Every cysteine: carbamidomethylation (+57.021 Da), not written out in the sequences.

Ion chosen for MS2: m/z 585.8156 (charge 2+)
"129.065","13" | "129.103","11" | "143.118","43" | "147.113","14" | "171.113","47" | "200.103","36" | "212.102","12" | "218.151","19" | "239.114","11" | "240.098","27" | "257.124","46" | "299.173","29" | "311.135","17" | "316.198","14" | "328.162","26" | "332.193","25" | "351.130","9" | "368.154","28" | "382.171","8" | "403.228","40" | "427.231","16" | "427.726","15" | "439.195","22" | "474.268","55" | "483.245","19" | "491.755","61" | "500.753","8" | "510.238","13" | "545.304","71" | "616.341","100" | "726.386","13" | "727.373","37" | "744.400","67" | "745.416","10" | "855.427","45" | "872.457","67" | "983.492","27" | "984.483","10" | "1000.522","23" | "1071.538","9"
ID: VAQQQAAAANAK - near certain
Elemental formula: C48H83N17O17 | Theoretical neutral mass: 1169.6153 Da | Matched intensity: 72% | Backbone bonds with an ion: 10 of 11 | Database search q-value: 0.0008 | Source protein: Glycine zipper domain-containing protein (RvY_13337-1, A0A1D1VW31) | Position in protein: 72-83 | Organism: Ramazzottius varieornatus | Neutral mass: 1169.617 Da | Peptide ends: one end was not made by the enzyme
Matched peaks:
- y1-H2O, 129.103
- a2, 143.118
- y1, 147.113
- b2, 171.113
- int AQ, 200.103
- y2, 218.151
- int QQ, 257.124
- b3, 299.173
- int AQQ, 328.162
- y3, 332.193
- y4, 403.228
- b4, 427.231
- y5, 474.268
- y6, 545.304
- y7, 616.341
- y8-NH3, 727.373
- y8, 744.400
- y9-NH3, 855.427
- y9, 872.457
- y10-NH3, 983.492
- y10, 1000.522

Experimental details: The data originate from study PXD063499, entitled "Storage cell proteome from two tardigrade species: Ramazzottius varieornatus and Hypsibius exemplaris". Organisms in this study: Ramazzottius varieornatus and Hypsibius exemplaris. Storage cells from 100 starved adults per replicate isolated in HBSS, filtered (35 µm), processed with iST kit (lysis, trypsin digestion); nanoLC C18 120 min gradient, Orbitrap Exploris 480 with FAIMS (CV -45/-60), DDA HCD. Experimental condition: material: storage cells; treatment: starved 48 h. Protein digestion was performed with trypsin. Spectra were acquired by HCD fragmentation; the instrument was Orbitrap Exploris 480.